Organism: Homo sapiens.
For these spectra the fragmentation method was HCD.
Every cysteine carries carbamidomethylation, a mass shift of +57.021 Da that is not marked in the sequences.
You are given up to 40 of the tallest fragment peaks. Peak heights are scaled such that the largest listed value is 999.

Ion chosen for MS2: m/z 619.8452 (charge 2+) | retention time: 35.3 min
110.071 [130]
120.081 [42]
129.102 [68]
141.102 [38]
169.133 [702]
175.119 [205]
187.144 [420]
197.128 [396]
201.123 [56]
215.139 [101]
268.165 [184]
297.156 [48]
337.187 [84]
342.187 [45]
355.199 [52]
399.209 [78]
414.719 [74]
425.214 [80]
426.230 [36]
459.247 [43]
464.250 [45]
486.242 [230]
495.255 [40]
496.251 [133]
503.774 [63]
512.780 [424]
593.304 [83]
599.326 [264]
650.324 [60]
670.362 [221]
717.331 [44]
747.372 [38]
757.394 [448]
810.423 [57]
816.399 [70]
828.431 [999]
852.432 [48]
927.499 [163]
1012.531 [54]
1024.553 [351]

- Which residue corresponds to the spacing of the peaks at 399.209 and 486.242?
  That is a gap of 87.033, so it matches serine (S) (residue mass 87.032).

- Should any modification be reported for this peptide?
  No modifications to list.

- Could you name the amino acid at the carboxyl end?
  Arginine [R].

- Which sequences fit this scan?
  TLPVASALSSHR
Certainty: 0.99
Competing matches: none close

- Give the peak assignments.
  immonium H (110.071); y1 (175.119); a2 (187.144); b2-H2O (197.128); int(LS) (201.123); b2 (215.139); int(PVA) (268.165); int(PVAS) (355.199); y3 (399.209); y8++ (414.719); int(LSSH) (425.214); y9++ (464.250); y4 (486.242); y10-H2O++ (503.774); y10++ (512.780); y5 (599.326); y6 (670.362); y7 (757.394); y8-H2O (810.423); y8 (828.431); y10 (1024.553)

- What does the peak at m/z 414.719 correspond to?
  m/z 414.719 is due to y8++, that is, the last 8 residues (ASALSSHR), charge 2+.